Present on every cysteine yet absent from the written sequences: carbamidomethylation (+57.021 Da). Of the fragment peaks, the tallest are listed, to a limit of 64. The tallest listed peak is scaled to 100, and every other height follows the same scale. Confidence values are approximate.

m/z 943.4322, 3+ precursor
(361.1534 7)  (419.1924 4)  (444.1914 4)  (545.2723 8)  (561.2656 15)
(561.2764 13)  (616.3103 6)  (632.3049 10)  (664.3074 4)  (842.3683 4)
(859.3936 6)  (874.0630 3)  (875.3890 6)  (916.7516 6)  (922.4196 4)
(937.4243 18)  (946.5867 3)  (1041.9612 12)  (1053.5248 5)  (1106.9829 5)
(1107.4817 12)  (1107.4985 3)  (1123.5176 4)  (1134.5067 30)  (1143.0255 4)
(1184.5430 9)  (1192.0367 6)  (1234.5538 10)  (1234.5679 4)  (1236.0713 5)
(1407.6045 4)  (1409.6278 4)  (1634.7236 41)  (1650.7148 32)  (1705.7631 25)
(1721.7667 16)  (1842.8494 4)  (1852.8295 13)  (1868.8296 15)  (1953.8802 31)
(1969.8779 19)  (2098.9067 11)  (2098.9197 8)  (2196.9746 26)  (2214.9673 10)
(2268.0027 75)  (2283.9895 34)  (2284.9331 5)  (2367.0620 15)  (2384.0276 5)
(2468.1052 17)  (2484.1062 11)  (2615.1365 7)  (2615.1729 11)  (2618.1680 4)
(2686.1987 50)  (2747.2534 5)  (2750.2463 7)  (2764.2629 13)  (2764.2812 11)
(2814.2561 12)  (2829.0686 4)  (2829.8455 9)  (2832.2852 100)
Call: AAAM(+15.99)TVANETFAPEGGDMDIRPYDGGR
Est. probability: 90%
Modifications: oxidation on M4 | Theoretical neutral mass: 2827.2541 Da | Precursor mass error: +7.3 ppm | Intensity explained: 47%
Peak annotations:
- y21, 2268.0027
- y25, 2686.1987
- y15, 1634.7236
- y18, 1953.8802
- y21++, 1134.5067
- y20, 2196.9746
- y16, 1705.7631
- p-H2O+++, 937.4243
- y23, 2468.1052
- y22, 2367.0620
- b6, 561.2656
- y17, 1852.8295
- y19++, 1041.9612
- b7, 632.3049
- y24, 2615.1365
- b4, 361.1534
- b9, 875.3890
- b11, 1123.5176
- y23++, 1234.5679
- b5-H2O, 444.1914
- y6, 664.3074

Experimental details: Proteins were cut into peptides with trypsin. Instrument of acquisition: timsTOF HT.